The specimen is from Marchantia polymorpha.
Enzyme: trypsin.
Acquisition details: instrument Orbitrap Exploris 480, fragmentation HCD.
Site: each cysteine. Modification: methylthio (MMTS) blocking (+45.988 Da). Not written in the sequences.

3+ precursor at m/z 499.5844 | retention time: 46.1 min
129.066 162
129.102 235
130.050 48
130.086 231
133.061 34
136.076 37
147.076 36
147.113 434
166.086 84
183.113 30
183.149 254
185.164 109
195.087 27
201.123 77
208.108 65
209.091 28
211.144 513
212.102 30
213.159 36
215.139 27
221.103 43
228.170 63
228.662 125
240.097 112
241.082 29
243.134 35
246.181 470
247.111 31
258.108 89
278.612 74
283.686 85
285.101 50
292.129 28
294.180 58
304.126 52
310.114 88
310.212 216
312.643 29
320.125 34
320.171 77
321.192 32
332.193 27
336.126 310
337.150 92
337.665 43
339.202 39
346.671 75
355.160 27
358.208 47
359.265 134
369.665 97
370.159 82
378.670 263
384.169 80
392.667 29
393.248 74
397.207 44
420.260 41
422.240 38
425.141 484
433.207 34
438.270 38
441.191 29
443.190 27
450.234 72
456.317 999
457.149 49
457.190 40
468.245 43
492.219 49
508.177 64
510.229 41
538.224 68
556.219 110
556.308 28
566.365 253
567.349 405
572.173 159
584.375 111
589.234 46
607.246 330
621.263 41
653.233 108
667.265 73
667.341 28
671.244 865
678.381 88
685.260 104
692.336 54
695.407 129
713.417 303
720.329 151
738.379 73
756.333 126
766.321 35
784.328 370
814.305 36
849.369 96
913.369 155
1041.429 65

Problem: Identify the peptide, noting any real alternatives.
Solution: VM(+15.99)HGDDLEQPLVK
ID confidence: near certain, 99%

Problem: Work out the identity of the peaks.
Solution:
y4: 456.317
b6: 671.244
int PL: 211.144
int HGDD: 425.141
y2: 246.181
y1: 147.113
y5-17: 567.349
b7: 784.328
b6-64: 607.246
b6^2: 336.126
y6: 713.417
int PL-28: 183.149
y1-18: 129.102
y1-17: 130.086
int PLV: 310.212
b8: 913.369
b7-64: 720.329
y3: 359.265
y6-18: 695.407
a7: 756.333
y4^2: 228.662
int EQ-18: 240.097
y5: 584.375
b5: 556.219
int LV-28: 185.164
b6-18: 653.233
b8-64: 849.369
int EQP-18: 337.150
int EQ: 258.108
int HGD: 310.114
b3: 384.169
b3-64: 320.171
b5^2: 278.612
b9: 1041.429
y2-18: 228.170
int M(+15.99)H: 285.101
b5-64: 492.219
int M(+15.99)HGD: 457.149
int LEQP: 468.245
b8^2: 457.190
int QPL: 339.202
int QPLV: 438.270
int LV: 213.159
b7-18: 766.321
int LE: 243.134
b2: 247.111
b2-64: 183.113
b7^2: 392.667
b4: 441.191
int HG: 195.087
int EQP: 355.160
int LE-28: 215.139

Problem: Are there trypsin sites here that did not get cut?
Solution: Zero.

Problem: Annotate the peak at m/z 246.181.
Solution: The peak at m/z 246.181 belongs to y2, i.e. the last 2 residues (VK), charge 1+.

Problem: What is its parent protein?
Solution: Uncharacterized protein (Mp_4g15120, A0AAF6BA33), residues 864 to 876 (not unique: other genes encoding it, 1).